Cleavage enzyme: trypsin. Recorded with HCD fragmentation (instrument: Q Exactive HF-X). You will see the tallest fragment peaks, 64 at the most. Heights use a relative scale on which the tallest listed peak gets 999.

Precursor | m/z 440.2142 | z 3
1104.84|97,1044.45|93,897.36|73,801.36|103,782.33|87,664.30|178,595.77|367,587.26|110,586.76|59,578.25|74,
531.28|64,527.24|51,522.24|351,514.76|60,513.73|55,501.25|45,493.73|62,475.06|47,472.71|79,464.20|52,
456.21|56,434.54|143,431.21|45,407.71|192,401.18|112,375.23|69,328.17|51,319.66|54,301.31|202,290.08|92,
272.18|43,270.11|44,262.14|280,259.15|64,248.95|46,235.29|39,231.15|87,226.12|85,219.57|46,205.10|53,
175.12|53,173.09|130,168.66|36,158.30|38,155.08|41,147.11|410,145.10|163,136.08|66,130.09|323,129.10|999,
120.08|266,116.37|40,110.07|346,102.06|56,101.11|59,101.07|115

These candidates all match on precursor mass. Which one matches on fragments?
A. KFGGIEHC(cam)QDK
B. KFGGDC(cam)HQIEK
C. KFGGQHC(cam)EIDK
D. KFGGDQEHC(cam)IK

Option C: KFGGQHC(cam)EIDK. Matched ions (b and y): 6 for A, 5 for B, 12 for C and 5 for D.

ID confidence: 0.99
Ion assignments: Imm-Q 101.07; a1 101.11; Imm-E 102.06; Imm-H 110.07; Imm-F 120.08; y1-H2O 129.10; y1-NH3 130.09; y1 147.11; internal-FG 205.10; b2-NH3 259.15; y2 262.14; internal-C(cam)E 290.08; b6-NH3++ 319.66; b6++ 328.17; y3 375.23; y6++ 401.18; p-NH3+++ 434.54; y7-H2O++ 456.21; b8-NH3++ 464.20; b8++ 472.71; y8++ 493.73; b5-NH3 501.25; y9-NH3++ 513.73; y9++ 522.24; b10-NH3++ 578.25; b10++ 586.76; y10-NH3++ 587.26; y10++ 595.77; y5 664.30; y6 801.36